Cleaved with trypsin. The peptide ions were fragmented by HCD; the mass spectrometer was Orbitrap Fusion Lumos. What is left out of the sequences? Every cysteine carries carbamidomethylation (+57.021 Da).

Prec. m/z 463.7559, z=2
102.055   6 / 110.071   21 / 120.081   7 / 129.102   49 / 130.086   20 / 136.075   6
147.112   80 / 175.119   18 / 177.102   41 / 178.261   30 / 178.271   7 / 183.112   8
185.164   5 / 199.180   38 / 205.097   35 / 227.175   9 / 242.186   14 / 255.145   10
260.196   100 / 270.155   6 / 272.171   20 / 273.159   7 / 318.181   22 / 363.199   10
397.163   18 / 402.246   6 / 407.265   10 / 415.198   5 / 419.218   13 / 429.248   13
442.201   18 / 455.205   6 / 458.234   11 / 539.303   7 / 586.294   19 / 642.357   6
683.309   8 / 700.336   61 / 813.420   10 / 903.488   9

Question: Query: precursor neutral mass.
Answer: 925.497 Da, found by subtracting 1.00728 from the m/z and multiplying the difference by 2.

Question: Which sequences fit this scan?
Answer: ILNGAGEPR, 0.99

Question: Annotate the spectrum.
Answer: 102.055 is imm. E; 175.119 is y_1; 199.180 is a_2; 227.175 is b_2; 255.145 is y_2-17; 272.171 is y_2; 458.234 is y_4; 586.294 is y_6; 683.309 is y_7-17; 700.336 is y_7; 813.420 is y_8